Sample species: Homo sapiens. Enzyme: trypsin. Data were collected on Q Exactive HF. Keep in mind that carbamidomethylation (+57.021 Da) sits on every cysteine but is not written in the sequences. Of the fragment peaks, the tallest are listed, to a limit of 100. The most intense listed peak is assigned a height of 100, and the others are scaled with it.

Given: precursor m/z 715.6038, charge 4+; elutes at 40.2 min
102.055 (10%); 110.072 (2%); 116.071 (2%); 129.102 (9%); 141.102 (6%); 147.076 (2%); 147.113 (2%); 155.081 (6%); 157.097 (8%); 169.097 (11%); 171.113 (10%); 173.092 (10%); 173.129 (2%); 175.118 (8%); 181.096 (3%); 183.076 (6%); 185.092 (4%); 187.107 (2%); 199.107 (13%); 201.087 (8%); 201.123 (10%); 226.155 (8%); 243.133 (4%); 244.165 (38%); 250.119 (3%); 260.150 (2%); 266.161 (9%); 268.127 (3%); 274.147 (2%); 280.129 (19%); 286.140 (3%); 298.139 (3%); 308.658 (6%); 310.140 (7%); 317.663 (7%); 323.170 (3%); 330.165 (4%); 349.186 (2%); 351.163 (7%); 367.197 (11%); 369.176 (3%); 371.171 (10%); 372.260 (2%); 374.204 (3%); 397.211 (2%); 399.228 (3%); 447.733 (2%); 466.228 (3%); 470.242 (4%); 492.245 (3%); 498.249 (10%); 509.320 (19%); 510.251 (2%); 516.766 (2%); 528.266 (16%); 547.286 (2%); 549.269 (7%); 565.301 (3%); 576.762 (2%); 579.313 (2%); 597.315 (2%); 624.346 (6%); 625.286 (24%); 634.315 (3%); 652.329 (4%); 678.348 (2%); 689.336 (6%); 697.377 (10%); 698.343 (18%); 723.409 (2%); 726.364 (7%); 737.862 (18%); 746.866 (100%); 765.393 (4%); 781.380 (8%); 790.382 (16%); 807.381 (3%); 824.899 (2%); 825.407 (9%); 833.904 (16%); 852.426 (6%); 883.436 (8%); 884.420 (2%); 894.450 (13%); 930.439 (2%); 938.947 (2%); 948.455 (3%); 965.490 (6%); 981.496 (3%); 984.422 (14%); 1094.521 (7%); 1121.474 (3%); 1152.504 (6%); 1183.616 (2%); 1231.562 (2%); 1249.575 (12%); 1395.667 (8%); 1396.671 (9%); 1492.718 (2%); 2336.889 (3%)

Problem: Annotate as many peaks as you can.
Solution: 147.113 = y1, 244.165 = y2, 372.260 = y3, 509.320 = y4, 624.346 = y5, 723.409 = y6, 981.496 = y8, 1183.616 = y10, 1395.667 = y12, 698.343 = y12 2+, 1492.718 = y13, 746.866 = y13 2+, 498.249 = y13 3+, 790.382 = y14 2+, 833.904 = y15 2+, 883.436 = y16 2+, 201.087 = b2, 298.139 = b3, 369.176 = b4, 466.228 = b5, 852.426 = b9, 965.490 = b10, 1094.521 = b11, 129.102 = y1-H2O, 226.155 = y2-H2O, 689.336 = y12-H2O 2+, 737.862 = y13-H2O 2+, 781.380 = y14-H2O 2+, 824.899 = y15-H2O 2+, 938.947 = y17-H2O 2+, 183.076 = b2-H2O, 280.129 = b3-H2O, 351.163 = b4-H2O, 549.269 = b6-H2O, 102.055 = a1, 173.092 = a2, 141.102 = int AP-CO, 157.097 = int SP-CO, 169.097 = int AP, 171.113 = int PT-CO, 173.129 = int SL-CO, 181.096 = int PT-H2O, 185.092 = int SP, 187.107 = int VS, 199.107 = int PT, 201.123 = int SL, 243.133 = int LE, 266.161 = int HK, 268.127 = int PTS-H2O, 286.140 = int PTS, 310.140 = int PPD, 330.165 = int SLE, 367.197 = int PAPT, 528.266 = int PTSLE, 565.301 = int PAPTPT, 110.072 = H immonium, 1396.671 = y12 isotope

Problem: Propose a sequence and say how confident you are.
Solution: EAPAPTPTSLEVSSPPDTTEEVDHKPK
Certainty: 0.99

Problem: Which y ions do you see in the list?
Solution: y1, y2, y3, y4, y5, y6, y8, y10, y12, y13, y14, y15 and y16.

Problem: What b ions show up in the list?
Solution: b2, b3, b4, b5, b9, b10 and b11.

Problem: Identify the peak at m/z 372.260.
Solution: The peak at m/z 372.260 comes from y3, that is, the last 3 residues (KPK), charge 1+.

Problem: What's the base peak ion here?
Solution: m/z 746.866 represents y13 2+, namely the last 13 residues (PPDTTEEVDHKPK), charge 2+.